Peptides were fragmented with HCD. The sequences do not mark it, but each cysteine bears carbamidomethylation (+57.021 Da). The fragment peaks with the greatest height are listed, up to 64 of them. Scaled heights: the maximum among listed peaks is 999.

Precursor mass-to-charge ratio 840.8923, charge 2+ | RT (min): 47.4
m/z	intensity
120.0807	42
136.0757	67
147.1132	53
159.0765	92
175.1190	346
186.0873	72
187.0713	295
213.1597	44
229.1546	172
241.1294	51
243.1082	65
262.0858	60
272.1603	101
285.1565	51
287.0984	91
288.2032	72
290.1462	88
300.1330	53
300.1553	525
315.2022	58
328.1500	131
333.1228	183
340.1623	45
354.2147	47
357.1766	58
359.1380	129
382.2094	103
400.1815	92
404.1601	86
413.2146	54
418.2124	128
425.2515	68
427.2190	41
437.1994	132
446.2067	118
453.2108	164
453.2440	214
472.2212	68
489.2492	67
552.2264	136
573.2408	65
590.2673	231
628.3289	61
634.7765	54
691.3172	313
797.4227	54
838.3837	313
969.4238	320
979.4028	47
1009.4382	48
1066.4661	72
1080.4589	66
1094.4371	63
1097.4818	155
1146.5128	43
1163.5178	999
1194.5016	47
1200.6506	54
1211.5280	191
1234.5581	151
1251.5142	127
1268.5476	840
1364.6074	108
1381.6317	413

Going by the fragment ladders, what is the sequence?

Taking the precursor at m/z 840.8923 with its charge of 2+, we get a neutral mass of 1679.770 Da.

The y ladder begins at 19.018 (water plus a proton) and is read from the C-terminus:
y1 175.1190: +156.1012 = R
y2 290.1462: +115.0272 = D
y3 453.2108: +163.0646 = Y
y4 590.2673: +137.0565 = H
y5 691.3172: +101.0499 = T
y6 838.3837: +147.0665 = F
y7 969.4238: +131.0401 = M
y8 1097.4818: +128.0580 = Q
y9 1211.5280: +114.0462 = N
y10 1268.5476: +57.0196 = G
y11 1381.6317: +113.0841 = L/I
What is left from the last y ion to MH+: 299.15 = a mass that would fit L/I + W

The b series goes from the N-terminus, and its starting value is a proton (1.007):
b? 187.0713: +186.0640 = a mass that would fit W, or A + D, or E + G
b? 300.1553: +113.0840 = L/I

The steps fix <gap 186.0640>LLGNQMFTHYDR, where a mass stands for residues that they leave open. I and L are not distinguished.

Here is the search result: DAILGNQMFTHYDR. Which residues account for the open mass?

186.0640 Da is DA, whose residues add up to 186.064.
Calculated mass 1679.773 Da; observed 1679.770 Da.

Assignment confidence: 0.99
Labelled peaks: Imm-F 120.0807, Imm-Y 136.0757, a2 159.0765, y1 175.1190, b2 187.0713, int(NQ) 243.1082, a3 272.1603, int(LGN) 285.1565, y2 290.1462, int(GNQ) 300.1330, b3 300.1553, int(LGNQ) 413.2146, y3 453.2108, y4-NH3 573.2408, y4 590.2673, y10++ 634.7765, y5 691.3172, y6 838.3837, y7 969.4238, y8-NH3 1080.4589, y8 1097.4818, y9-NH3 1194.5016, y9 1211.5280, y10-NH3 1251.5142, y10 1268.5476, y11-NH3 1364.6074, y11 1381.6317